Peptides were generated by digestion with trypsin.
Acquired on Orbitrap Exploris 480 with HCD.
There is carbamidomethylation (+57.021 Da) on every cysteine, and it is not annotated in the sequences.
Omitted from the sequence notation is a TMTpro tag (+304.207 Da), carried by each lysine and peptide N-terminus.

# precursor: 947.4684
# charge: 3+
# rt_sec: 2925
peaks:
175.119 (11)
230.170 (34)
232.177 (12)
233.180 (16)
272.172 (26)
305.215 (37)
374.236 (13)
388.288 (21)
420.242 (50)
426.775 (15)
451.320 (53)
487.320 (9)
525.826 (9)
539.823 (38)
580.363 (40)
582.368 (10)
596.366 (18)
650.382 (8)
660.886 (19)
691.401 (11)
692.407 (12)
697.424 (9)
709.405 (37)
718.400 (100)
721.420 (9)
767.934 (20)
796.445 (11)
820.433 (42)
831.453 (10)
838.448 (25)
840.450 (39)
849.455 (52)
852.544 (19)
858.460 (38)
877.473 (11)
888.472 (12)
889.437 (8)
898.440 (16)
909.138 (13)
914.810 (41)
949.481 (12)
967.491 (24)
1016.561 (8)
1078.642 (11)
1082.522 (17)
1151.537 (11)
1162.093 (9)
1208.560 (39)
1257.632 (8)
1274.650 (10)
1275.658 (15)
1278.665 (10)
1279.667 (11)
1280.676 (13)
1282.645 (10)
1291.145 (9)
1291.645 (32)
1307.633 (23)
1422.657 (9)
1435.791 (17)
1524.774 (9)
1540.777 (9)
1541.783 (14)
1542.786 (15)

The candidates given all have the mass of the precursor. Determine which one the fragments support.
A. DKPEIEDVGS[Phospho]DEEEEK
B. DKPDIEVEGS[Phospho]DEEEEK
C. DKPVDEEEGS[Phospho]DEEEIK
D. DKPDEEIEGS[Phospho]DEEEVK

DKPEIEDVGS[Phospho]DEEEEK, option A. Matched b and y ions: 17 for A, 11 for B, 4 for C and 6 for D.

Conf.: 0.99
Annotated peaks: y1 = 451.320, y2 = 580.363, y3 = 709.405, y4 = 838.448, y5 = 967.491, y6 = 1082.522, b1 = 420.242, b2 = 852.544, b2++ = 426.775, b4 = 1078.642, b4++ = 539.823, b5++ = 596.366, b6++ = 660.886, b7 = 1435.791, b7++ = 718.400, b8++ = 767.934, b9++ = 796.445, y3-H2O = 691.401, y4-H2O = 820.433, y5-H2O = 949.481, y7-H3PO4 = 1151.537, y8-H3PO4 = 1208.560, y9-H3PO4 = 1307.633, y10-H3PO4 = 1422.657, y15-H3PO4++ = 1162.093, b11-H3PO4++ = 888.472, prec-H3PO4+++ = 914.810, intact tag = 305.215